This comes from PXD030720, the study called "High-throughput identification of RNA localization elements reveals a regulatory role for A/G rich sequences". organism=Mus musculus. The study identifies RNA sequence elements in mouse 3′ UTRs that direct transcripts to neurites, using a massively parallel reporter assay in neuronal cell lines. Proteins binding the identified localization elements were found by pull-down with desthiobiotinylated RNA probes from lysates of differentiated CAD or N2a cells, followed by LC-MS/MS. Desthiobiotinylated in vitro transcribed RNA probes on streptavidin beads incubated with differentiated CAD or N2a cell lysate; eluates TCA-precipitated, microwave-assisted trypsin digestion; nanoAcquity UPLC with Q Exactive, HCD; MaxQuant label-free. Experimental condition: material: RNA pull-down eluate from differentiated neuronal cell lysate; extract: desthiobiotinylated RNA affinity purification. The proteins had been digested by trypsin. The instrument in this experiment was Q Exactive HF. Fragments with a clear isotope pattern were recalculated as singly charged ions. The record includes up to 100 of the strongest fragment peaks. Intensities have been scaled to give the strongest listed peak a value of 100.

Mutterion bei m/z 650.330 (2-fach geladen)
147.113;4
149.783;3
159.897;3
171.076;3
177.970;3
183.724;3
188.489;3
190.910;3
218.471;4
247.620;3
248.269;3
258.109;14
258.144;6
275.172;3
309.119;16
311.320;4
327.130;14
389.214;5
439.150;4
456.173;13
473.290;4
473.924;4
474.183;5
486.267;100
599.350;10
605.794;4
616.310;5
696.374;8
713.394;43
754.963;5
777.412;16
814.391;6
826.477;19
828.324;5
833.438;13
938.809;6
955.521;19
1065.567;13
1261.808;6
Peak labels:
- y1, 147.113
- int. QE, 258.109
- y2-NH3, 258.144
- y2, 275.172
- b3-H2O, 327.130
- y3, 389.214
- b4-H2O, 456.173
- b4, 474.183
- y4, 486.267
- y5, 599.350
- y6, 713.394
- b7, 814.391
- y7, 826.477
- y8, 955.521
- y9-H2O, 1065.567
Suggested sequence: ESQEINLPNQK
Assignment confidence: confident, 99%
Chemical formula: C54H90N16O21
Theoretical neutral mass: 1298.6466 Da
Explained intensity: 68%
Backbone bonds with an ion: 8 of 10
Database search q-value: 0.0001